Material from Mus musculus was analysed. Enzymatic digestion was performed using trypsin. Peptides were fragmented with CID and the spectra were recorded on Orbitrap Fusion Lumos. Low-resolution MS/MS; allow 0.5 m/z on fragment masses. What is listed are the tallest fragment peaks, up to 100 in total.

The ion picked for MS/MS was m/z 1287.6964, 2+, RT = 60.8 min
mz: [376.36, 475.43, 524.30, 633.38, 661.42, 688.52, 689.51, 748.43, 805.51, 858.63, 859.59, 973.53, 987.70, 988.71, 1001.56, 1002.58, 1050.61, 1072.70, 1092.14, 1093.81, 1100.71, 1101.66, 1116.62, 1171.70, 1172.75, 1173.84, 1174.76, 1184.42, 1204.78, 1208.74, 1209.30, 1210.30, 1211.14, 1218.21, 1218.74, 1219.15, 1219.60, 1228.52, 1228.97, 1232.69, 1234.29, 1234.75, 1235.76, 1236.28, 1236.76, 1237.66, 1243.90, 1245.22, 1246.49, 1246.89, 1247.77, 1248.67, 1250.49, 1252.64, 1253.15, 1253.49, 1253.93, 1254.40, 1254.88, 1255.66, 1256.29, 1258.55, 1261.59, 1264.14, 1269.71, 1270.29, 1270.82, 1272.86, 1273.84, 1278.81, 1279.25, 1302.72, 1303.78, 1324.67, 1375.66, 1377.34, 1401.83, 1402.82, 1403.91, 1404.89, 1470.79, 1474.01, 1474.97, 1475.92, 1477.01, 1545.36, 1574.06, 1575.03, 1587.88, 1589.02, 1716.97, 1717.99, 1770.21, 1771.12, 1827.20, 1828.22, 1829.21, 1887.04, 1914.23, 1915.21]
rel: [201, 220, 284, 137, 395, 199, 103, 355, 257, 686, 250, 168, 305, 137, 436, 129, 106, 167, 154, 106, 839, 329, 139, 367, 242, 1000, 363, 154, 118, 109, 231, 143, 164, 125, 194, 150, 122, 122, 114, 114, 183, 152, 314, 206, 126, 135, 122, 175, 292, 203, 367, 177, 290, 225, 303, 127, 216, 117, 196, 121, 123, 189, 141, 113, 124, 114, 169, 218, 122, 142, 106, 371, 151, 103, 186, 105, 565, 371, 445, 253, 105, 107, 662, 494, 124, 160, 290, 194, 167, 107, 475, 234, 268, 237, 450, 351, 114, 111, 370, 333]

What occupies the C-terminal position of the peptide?
Lysine, i.e. K.

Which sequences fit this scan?
(tmt)-YMHSGPVVAMVWEGLNVVK(tmt) (confidence 0.99)

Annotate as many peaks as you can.
376.36 -> y1+, 475.43 -> y2+, 524.30 -> b2+, 633.38 -> a3+, 661.42 -> b3+, 688.52 -> y4+, 689.51 -> y4+ isotope, 748.43 -> b4+, 805.51 -> b5+, 858.63 -> y6+, 859.59 -> y6+ isotope, 973.53 -> a7+, 987.70 -> y7+, 988.71 -> y7+ isotope, 1001.56 -> b7+, 1002.58 -> b7+ isotope, 1072.70 -> a8+, 1100.71 -> b8+, 1101.66 -> b8+ isotope, 1171.70 -> b9+, 1172.75 -> b9+ isotope, 1173.84 -> y8+, 1174.76 -> y8+ isotope, 1272.86 -> y9+, 1273.84 -> y9+ isotope, 1278.81 -> precursor-H2O++, 1302.72 -> b10+, 1303.78 -> b10+ isotope, 1401.83 -> b11+, 1402.82 -> b11+ isotope, 1403.91 -> y10+, 1404.89 -> y10+ isotope, 1474.97 -> y11+, 1475.92 -> y11+ isotope, 1574.06 -> y12+, 1575.03 -> y12+ isotope, 1587.88 -> b12+, 1589.02 -> b12+ isotope, 1716.97 -> b13+, 1717.99 -> b13+ isotope, 1770.21 -> y14+, 1771.12 -> y14+ isotope, 1827.20 -> y15+, 1828.22 -> y15+ isotope, 1887.04 -> b15+, 1914.23 -> y16+, 1915.21 -> y16+ isotope

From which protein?
Nucleoside diphosphate kinase A (Nme1, P15532), residues 67 to 85 (other genes whose proteins hold it: 1).